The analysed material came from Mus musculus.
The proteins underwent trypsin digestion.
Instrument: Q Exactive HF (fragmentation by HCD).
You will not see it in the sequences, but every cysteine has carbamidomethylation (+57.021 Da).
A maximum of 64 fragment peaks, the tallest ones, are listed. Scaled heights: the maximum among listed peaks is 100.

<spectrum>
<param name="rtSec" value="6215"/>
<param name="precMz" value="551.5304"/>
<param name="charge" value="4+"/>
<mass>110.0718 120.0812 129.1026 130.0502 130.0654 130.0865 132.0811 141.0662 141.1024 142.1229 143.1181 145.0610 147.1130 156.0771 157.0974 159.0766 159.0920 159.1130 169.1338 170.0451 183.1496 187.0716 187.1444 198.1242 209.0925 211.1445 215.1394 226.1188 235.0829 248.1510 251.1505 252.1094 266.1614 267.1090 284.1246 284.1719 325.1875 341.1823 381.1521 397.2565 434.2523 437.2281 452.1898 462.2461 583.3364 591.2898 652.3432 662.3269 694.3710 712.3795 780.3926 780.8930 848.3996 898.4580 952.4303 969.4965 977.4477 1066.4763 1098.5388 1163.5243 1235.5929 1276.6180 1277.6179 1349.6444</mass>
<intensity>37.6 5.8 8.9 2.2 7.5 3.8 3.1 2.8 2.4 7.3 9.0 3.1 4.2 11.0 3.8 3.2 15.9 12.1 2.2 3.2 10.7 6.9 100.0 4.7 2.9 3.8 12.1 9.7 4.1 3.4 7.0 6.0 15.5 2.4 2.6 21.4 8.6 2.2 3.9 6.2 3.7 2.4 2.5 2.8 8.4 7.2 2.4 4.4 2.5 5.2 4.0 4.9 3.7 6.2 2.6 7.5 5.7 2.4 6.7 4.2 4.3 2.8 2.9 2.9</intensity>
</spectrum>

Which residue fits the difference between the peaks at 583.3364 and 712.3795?
The match is glutamate (E): gap 129.0431, residue mass 129.0426.

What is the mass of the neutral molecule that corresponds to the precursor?
2202.092 Da, where the mass equals 4 times (m/z − 1.00728).

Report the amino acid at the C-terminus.
That is lysine (K).

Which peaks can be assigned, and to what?
147.11 -> y1 +K; 284.17 -> y2 +H; 397.26 -> y3 +L; 583.34 -> y4 +W; 712.38 -> y5 +E; 898.46 -> y6 +W; 969.50 -> y7 +A; 1098.54 -> y8 +E; 1235.59 -> y9 +H; 1349.64 -> y10 +N; 780.39 -> y12++ +PI; 215.14 -> b2 +TL; 129.10 -> y1-H2O; 130.09 -> y1-NH3; 266.16 -> y2-H2O; 694.37 -> y5-H2O; 341.18 -> b4-H2O; 187.14 -> a2; 145.06 -> internal GS; 157.10 -> internal VG; 159.08 -> internal GE-CO; 183.15 -> internal PI-CO; 187.07 -> internal GE; 211.14 -> internal PI; 251.15 -> internal LH; 252.11 -> internal NH; 267.11 -> internal HE; 284.12 -> internal GEP; 325.19 -> internal PIN; 381.15 -> internal NHE; 437.23 -> internal WLH; 452.19 -> internal NHEA; 462.25 -> internal PINH; 591.29 -> internal PINHE; 662.33 -> internal PINHEA; 110.07 -> imm H; 159.09 -> imm W; 780.89 -> y12++ 13C

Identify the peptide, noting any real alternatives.
* TLGSVGEPINHEAWEWLHK 0.99

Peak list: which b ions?
b2.